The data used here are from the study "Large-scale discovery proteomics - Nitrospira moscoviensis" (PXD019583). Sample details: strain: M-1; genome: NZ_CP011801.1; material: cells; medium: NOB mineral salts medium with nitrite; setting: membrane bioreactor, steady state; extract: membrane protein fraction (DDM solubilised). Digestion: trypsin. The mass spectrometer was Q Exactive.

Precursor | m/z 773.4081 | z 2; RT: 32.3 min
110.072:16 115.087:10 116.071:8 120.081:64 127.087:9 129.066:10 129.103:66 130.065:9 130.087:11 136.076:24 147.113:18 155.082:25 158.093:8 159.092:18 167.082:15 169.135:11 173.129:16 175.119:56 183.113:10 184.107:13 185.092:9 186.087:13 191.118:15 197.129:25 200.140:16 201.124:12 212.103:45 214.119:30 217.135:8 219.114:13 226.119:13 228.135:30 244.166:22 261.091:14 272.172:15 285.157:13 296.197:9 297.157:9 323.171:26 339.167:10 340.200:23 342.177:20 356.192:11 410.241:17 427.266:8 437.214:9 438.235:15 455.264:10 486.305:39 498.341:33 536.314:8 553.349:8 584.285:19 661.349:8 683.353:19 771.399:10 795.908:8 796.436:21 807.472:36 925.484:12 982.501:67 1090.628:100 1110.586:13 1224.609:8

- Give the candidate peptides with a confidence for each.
  [Gln->pyro-Glu]-QLPNKGEIVFFDR
Certainty: 0.99

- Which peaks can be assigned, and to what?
  175.119 y1+
437.214 y3+
584.285 y4+
683.353 y5+
796.436 y6+
925.484 y7+
982.501 y8+
1110.586 y9+
661.349 y11++
158.093 y1-NH3+
197.129 a2+
340.200 int PNK
120.081 imm F